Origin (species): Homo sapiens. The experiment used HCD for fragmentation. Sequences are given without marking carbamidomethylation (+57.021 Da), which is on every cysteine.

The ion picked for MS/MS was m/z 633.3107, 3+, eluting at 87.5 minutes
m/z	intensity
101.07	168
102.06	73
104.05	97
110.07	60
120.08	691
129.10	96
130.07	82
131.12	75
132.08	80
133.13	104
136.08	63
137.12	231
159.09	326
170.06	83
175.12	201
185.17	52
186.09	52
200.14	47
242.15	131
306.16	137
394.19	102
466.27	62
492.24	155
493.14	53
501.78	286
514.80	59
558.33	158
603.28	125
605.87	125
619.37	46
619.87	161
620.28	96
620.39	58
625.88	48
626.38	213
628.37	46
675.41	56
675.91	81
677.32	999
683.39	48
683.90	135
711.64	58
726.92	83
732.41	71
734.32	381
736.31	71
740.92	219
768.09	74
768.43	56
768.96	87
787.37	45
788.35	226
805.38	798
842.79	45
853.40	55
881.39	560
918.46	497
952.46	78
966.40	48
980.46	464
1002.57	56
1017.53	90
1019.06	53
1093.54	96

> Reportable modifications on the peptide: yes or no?
No reportable modification.

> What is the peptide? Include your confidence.
KIDDMMFVLQGQWMR [near certain, 99%]

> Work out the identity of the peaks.
y1+ at 175.12, y2+ at 306.16, y3+ at 492.24, y5+ at 677.32, y6+ at 805.38, y7+ at 918.46, y8+ at 1017.53, b5+ at 603.28, b6+ at 734.32, b7+ at 881.39, b8+ at 980.46, b9+ at 1093.54, y6-NH3+ at 788.35, b14-H2O++ at 853.40, a8+ at 952.46, internal QG at 186.09, internal LQ at 242.15, internal DDMM at 493.14, imm. Q at 101.07, imm. M at 104.05, imm. F at 120.08, imm. W at 159.09

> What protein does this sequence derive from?
Cytochrome b-c1 complex subunit 1, mitochondrial (UQCRC1, P31930), residues 364 to 378.

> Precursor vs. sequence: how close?
m/z calculated: 633.3089. Resulting error: +2.8 ppm.

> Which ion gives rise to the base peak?
That's y5+ at m/z 677.32, in other words the last 5 residues (GQWMR), charge 1+.

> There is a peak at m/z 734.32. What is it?
m/z 734.32 represents b6+, namely the first 6 residues (KIDDMM), charge 1+.